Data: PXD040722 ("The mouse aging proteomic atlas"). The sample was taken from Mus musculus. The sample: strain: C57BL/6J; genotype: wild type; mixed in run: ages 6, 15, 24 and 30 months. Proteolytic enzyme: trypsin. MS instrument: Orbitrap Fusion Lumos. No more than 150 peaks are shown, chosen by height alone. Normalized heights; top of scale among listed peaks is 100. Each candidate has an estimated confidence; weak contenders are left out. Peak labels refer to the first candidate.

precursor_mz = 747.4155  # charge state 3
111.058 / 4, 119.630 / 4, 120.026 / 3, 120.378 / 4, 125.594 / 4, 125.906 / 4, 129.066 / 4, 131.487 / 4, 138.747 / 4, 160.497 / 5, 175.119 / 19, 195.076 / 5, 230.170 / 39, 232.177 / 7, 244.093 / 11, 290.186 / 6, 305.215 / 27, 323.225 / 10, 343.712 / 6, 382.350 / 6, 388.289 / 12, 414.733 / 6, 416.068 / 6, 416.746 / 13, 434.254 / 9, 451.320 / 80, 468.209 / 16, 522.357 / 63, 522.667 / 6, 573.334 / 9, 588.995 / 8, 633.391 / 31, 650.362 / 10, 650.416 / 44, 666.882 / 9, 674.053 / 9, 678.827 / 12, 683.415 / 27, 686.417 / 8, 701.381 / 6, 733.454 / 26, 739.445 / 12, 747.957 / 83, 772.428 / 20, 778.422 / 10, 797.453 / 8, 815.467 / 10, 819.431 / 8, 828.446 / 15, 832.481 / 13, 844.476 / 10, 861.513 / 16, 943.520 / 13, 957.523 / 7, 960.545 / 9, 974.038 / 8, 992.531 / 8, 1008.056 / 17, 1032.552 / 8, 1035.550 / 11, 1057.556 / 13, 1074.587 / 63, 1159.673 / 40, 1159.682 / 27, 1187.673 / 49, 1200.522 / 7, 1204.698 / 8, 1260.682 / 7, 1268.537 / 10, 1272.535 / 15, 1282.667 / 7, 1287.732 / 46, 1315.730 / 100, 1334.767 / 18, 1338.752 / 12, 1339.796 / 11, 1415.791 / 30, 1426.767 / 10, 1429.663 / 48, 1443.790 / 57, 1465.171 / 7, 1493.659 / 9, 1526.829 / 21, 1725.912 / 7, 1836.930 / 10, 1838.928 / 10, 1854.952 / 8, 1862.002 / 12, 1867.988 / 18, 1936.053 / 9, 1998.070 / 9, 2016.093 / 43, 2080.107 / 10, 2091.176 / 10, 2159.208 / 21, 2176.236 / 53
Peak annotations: 451.320 y1; 522.357 y2; 650.416 y3; 797.453 y4; 434.254 b1; 832.481 b4; 416.746 b4²⁺; 960.545 b5; 1074.587 b6; 1187.673 b7; 1315.730 b8; 1443.790 b9; 633.391 y3-NH3; 733.454 y4-CH4SO; 861.513 y5-CH4SO; 573.334 b2-NH3; 686.417 b3-NH3; 343.712 b3-NH3²⁺; 815.467 b4-NH3; 943.520 b5-NH3; 1057.556 b6-NH3; 1426.767 b9-NH3; 1526.829 b10-CH4SO; 1725.912 b12-CH4SO; 1159.673 a7; 1287.732 a8; 1415.791 a9; 305.215 intact tag
Leading candidate: (+304.21)-ERLEQNLQQM(+15.99)QAK(+304.21) (secure)
Formula: C82[13C]14H164N24[15N]4O30S
Precursor mass error: +0.3 ppm
Matched intensity: 48%
Protein match: Nucleoprotein TPR (Tpr, F6ZDS4)
Position in protein: 1358-1370
Taxon: Mus musculus
Precursor neutral mass: 2239.225 Da
Order taken from the database: R2-E4